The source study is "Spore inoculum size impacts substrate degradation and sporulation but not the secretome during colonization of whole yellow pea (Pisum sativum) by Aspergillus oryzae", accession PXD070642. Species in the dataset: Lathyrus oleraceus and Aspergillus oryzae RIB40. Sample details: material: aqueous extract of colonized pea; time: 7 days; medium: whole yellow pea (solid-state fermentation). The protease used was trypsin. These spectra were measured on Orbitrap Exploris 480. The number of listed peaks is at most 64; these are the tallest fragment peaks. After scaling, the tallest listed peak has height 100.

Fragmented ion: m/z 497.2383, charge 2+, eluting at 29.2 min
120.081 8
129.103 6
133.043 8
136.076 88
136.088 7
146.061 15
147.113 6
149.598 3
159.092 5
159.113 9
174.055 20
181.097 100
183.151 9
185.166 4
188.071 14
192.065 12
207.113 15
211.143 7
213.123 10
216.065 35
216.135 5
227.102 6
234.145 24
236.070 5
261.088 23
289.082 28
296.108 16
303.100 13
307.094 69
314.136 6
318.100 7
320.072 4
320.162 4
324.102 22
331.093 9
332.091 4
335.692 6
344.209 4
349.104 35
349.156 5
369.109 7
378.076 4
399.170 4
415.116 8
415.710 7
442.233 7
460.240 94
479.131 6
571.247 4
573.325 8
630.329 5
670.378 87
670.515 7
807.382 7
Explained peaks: 129.103 is y1-H2O, 133.043 is immonium C(cam), 136.076 is immonium Y, 147.113 is y1, 216.135 is y2-H2O, 234.145 is y2, 296.108 is a2, 314.136 is internal PES, 324.102 is b2, 335.692 is y6^2, 415.710 is y7^2, 442.233 is y4-H2O, 460.240 is y4, 573.325 is y5, 670.378 is y6
Peptide candidates: {"YC(cam)PLPESK": 0.99}
Precursor error: -1.7 ppm
Share of listed intensity explained: 42%
Backbone bonds with an ion: 6 of 7
Protein match: DNA, SC005 (AO090005000897, Q2URB2)
Termini: one end was not made by the enzyme